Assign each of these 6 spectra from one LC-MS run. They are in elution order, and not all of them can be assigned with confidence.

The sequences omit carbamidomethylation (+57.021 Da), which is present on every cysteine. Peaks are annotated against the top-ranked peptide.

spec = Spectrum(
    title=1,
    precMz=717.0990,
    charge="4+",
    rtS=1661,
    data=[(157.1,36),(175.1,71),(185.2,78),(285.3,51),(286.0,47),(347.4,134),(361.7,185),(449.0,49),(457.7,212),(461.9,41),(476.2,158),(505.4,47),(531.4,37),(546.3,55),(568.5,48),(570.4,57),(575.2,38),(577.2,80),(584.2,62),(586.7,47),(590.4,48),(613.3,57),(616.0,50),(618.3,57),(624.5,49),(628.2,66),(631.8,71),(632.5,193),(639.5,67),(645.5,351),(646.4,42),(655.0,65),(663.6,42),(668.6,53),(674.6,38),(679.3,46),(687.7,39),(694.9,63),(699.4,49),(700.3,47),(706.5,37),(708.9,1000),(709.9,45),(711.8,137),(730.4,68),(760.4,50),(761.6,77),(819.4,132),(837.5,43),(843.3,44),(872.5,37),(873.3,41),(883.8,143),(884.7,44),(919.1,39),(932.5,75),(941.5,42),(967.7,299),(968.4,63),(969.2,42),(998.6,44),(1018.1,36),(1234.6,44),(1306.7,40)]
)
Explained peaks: y1 +R at 175.1, y8 at 998.6, y10 +VH at 1234.6, y13^2 +GMV at 761.6, y14^2 +N(deam) at 819.4, y15^2 +E at 883.8, y16^2 +A at 919.1, y17^2 +P at 967.7, y17^3 at 645.5, y18^2 +T at 1018.1, b6 at 570.4, b7 +C at 730.4, b9 +TT at 932.5, b9-18^2 at 457.7
Peptide: RGTPASCTTPAEN(deam)GMVVHTQTDKLHR (very strong)
Chemical formula: C117H193N39O41S2
Mass error: +0.4 ppm
Share of listed intensity explained: 29%

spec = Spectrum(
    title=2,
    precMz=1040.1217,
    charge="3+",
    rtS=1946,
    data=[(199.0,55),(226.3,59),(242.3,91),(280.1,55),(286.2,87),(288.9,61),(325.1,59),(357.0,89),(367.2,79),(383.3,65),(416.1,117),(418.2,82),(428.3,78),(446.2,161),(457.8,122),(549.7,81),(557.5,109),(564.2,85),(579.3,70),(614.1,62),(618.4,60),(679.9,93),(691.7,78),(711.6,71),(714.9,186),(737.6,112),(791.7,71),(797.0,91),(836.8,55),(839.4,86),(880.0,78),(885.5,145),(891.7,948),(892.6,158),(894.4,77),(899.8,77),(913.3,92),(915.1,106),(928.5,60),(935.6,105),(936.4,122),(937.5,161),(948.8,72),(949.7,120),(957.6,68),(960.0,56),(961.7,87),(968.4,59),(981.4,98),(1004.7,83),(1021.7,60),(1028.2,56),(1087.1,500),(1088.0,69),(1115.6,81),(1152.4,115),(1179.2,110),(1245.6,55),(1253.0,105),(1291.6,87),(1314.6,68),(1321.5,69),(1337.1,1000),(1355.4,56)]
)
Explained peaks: y4 at 416.1, y23^2 at 1087.1, y26^2 +SDE at 1253.0, y28^3 +PA at 891.7, b5 at 446.2, b7 +PA at 614.1, b2-18 at 199.0, b3-18 at 286.2, b4-18 at 357.0, b18-18^2 at 836.8, a5 at 418.2, a14 at 1245.6
Peptide: SESAAPASDEPGSSSSDQHAGSASASITEPGSR as its M+1 isotope (very weak) or SESAAPASDEPGSSSSDQ(deam)HAGSASASITEPGSR (very weak) or SESAAPASDEPGSSSSDQHAGSASASITEPGSR(cit) (very weak)

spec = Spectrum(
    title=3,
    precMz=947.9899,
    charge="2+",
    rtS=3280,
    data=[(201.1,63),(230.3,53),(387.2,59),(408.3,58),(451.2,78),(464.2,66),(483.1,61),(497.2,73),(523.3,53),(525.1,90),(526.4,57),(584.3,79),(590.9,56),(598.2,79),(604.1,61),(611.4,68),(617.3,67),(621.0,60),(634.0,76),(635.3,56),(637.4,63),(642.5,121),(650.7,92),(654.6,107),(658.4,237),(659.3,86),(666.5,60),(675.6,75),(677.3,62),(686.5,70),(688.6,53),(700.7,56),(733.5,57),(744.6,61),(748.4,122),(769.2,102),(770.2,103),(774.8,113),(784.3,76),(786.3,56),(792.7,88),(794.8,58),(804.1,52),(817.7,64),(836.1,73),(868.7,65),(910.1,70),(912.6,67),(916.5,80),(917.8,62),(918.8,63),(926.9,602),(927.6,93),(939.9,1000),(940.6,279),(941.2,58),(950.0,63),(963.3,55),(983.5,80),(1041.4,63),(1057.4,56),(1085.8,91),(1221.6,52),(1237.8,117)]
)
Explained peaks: none
Peptide: unidentified

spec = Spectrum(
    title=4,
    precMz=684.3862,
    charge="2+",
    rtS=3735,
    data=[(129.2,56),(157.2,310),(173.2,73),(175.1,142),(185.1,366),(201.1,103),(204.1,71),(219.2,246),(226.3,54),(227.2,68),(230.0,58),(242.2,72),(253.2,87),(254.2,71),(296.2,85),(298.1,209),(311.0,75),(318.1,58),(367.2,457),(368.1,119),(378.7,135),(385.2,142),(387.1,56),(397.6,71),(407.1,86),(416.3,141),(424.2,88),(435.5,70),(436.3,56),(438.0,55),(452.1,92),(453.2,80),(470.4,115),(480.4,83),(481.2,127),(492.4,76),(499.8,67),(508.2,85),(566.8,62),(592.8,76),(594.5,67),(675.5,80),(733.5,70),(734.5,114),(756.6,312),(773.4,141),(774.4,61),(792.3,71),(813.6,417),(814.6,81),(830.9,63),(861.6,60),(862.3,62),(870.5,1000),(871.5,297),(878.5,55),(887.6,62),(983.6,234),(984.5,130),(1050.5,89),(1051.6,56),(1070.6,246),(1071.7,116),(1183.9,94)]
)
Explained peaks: y1 +R at 175.1, y4 +GAI at 416.3, y7 +PQN(deam) at 756.6, y7^2 at 378.7, y8 +G at 813.6, y8^2 at 407.1, y9 +G at 870.5, y10 +L at 983.6, y10^2 at 492.4, y11 +S at 1070.6, y12 +L at 1183.9, b2 +AL at 185.1, b3 +L at 298.1, b4 +S at 385.2, b4-18 at 367.2, b5-18 at 480.4, b7-18 at 594.5, a2 at 157.2, a5 at 470.4, precursor-18^2 at 675.5, b4-18 iso1 at 368.1, y8 iso1 at 814.6, y9 iso1 at 871.5, y10 iso1 at 984.5, y11 iso1 at 1071.7
Peptide: ALLSLGGPQN(deam)GAIR (strong)
Chemical formula: C59H102N18O19
Mass error: +0.7 ppm
Share of listed intensity explained: 64%

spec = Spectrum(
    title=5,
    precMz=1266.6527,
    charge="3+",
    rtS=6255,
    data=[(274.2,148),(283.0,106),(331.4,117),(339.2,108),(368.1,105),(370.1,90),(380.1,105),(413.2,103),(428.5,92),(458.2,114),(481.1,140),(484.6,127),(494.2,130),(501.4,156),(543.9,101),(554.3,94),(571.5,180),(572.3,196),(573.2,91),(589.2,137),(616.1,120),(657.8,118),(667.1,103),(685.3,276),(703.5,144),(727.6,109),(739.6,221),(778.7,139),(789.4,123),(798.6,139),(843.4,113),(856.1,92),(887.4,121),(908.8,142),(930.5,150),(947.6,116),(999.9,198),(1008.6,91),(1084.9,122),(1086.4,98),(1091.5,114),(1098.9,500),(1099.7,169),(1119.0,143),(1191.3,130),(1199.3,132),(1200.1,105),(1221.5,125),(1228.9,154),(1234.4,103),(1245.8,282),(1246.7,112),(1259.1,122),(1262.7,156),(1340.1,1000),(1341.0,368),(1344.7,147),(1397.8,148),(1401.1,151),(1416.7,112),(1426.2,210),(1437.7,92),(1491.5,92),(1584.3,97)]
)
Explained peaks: y10 at 930.5, y13^2 +RPM at 657.8, y21^2 at 1098.9, y24^2 +ASL at 1234.4, y26^2 +PN at 1340.1, y29^2 +MGD at 1491.5, y4-18 at 370.1
Peptide: GGMISWAIMGDPNASLPTPQPVVYRPMFGALGPAVAK as its M+1 isotope (very weak) or GGMISWAIMGDPNASLPTPQ(deam)PVVYRPMFGALGPAVAK (very weak)

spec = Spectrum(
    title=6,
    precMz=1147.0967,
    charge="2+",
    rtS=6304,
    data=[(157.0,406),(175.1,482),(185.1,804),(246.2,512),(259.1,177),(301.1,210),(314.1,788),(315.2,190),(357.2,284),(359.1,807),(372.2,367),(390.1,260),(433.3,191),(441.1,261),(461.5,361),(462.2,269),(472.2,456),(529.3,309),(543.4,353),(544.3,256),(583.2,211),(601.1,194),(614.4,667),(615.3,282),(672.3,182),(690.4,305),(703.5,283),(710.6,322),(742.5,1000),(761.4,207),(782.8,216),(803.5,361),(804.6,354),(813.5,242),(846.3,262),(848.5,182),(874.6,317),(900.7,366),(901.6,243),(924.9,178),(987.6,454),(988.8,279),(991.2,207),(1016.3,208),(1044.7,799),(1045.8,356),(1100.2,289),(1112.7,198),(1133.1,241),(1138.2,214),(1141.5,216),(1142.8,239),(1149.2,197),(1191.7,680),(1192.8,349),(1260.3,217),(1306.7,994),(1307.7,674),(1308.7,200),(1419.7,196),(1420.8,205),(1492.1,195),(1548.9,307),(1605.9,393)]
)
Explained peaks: y1 +R at 175.1, y2 +A at 246.2, y3 +L at 359.1, y4 +L at 472.2, y5 +A at 543.4, y6 +A at 614.4, y8 +GA at 742.5, y9 +A at 813.5, y10 +S at 900.7, y12 +GS at 1044.7, y13 +F at 1191.7, y14 +D at 1306.7, y15 +I at 1419.7, y15^2 at 710.6, b2 +AL at 185.1, b3 +E at 314.1, b4 +F at 461.5, b8 at 803.5, b9 +A at 874.6, b6-17 at 672.3, a4 at 433.3, a2 or y1-18 at 157.0, y11 or b10 at 987.6, precursor-18^2 at 1138.2, y6 iso1 at 615.3, y10 iso1 at 901.6, y12 iso1 at 1045.8, y13 iso1 at 1192.8, y14 iso1 at 1307.7, y15 iso1 at 1420.8
Peptide: ALEFLN(deam)GGAIDFGSSAGAAALLAR (strong)
Chemical formula: C102H161N27O33
Mass error: +1.7 ppm
Share of listed intensity explained: 63%

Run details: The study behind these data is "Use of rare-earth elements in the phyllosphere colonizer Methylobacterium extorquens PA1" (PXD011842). Sample origin: Methylorubrum extorquens PA1. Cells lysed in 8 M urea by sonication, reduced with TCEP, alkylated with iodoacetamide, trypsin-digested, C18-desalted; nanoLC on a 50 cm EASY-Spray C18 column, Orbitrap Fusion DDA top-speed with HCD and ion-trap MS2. Conditions of this sample: strain: PA1; material: bacterial cells. The proteins had been digested by trypsin. The instrument in this experiment was Orbitrap Fusion; ions were fragmented by HCD. The fragment scans are low resolution (about ±0.5 m/z).